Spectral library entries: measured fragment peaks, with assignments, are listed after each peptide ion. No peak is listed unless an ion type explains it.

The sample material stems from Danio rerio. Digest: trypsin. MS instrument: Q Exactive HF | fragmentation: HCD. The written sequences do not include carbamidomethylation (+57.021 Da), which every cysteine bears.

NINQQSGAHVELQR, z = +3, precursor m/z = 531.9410
m=175.119;h=46 (y1)
m=200.140;h=100 (a2)
m=228.134;h=13 (b2)
m=229.118;h=7 (int VE)
m=243.109;h=16 (int NQ)
m=391.219;h=6 (y6^2)
m=498.766;h=16 (y9^2)
m=545.303;h=18 (y4)
m=553.789;h=11 (y10-H2O^2)
m=554.286;h=12 (y10-NH3^2)
m=618.312;h=26 (y11-NH3^2)
m=644.372;h=18 (y5)
m=675.334;h=28 (y12-NH3^2)
m=683.846;h=52 (y12^2)
m=909.494;h=10 (y8)
m=996.519;h=26 (y9)
m=1124.573;h=9 (y10)
Posterior probability: 0.99